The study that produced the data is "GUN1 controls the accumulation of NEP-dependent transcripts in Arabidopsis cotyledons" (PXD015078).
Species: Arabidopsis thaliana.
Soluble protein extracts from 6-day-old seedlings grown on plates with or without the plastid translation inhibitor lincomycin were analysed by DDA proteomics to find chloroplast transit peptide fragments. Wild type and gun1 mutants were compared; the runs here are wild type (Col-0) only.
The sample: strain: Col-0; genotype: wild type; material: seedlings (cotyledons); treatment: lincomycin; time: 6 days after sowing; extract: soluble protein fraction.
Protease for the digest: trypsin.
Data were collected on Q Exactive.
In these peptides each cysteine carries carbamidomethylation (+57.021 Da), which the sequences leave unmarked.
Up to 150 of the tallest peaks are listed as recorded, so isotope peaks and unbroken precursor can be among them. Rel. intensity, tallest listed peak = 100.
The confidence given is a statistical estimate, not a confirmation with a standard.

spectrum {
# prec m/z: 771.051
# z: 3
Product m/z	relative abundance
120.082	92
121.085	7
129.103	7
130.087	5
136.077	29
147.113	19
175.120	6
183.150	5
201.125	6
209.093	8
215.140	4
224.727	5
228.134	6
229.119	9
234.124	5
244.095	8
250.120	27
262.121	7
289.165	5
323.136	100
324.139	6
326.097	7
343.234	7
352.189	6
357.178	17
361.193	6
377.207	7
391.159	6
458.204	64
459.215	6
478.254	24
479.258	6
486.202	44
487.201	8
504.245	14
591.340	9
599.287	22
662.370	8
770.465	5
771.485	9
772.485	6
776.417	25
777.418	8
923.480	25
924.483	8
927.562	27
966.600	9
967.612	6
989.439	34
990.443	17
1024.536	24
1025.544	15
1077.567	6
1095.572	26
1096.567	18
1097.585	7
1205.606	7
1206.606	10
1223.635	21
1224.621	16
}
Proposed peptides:
#1 [Gln->pyro-Glu]-QPNYLENFVQATFNALTTEK (prob. 99%)
Elemental formula: C105H155N25O34; Neutral mass: 2310.131 Da; Order not fixed by the main ion series: Q1-P2, E6-F8, T18-E19
Fragment assignments: 120.082: F immonium, 121.085: F immonium isotope, 129.103: y1-H2O+, 130.087: y1-NH3+, 136.077: Y immonium, 147.113: y1+, 209.093: b2+, 215.140: internal-LT, 228.134: internal-VQ, 234.124: internal-NF-CO, 244.095: internal-EN, 262.121: internal-NF, 323.136: b3+, 324.139: b3+ isotope, 357.178: internal-LEN, 377.207: y3+, 458.204: a4+, 478.254: y4+, 479.258: y4+ isotope, 486.202: b4+, 487.201: b4+ isotope, 504.245: internal-LENF, 591.340: y5+, 599.287: b5+, 662.370: y6+, 776.417: y7+, 777.418: y7+ isotope, 923.480: y8+, 924.483: y8+ isotope, 989.439: b8+, 990.443: b8+ isotope, 1024.536: y9+, 1025.544: y9+ isotope, 1077.567: y10-H2O+, 1095.572: y10+, 1096.567: y10+ isotope, 1205.606: y11-H2O+, 1206.606: y11-NH3+, 1223.635: y11+